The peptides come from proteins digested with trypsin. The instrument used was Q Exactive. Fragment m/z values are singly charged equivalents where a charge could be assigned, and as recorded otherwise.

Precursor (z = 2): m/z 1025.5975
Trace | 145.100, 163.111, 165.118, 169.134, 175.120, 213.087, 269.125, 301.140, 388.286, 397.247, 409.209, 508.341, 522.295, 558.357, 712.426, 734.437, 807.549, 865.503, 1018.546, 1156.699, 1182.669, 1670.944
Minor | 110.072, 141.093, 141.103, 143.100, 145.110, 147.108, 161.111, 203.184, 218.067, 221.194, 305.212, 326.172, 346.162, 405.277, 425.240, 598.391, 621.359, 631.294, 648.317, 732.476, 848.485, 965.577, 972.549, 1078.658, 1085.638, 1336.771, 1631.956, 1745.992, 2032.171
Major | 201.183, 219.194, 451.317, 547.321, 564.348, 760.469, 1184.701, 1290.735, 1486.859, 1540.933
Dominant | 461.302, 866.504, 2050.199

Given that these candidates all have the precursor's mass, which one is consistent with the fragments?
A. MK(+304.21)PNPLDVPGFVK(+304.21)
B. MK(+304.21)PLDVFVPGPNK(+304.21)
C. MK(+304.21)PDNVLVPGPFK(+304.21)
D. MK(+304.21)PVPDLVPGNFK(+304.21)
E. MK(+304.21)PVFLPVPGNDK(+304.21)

Candidate D, MK(+304.21)PVPDLVPGNFK(+304.21).

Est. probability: 0.99
Fragment matches:
y1	451.317
y2	598.391
y3	712.426
y5	866.504
y6	965.577
y7	1078.658
y9	1290.735
y11	1486.859
b2	564.348
b4	760.469
b6	972.549
b7	1085.638
b8	1184.701
b2-NH3	547.321
a4	732.476
a8	1156.699
p	2050.199
internal-PGN	269.125
internal-PDL	326.172
internal-PVPD	409.209
internal-VPDL	425.240
internal-PVPDL	522.295
internal-PVPDLV	621.359
tag ion	305.212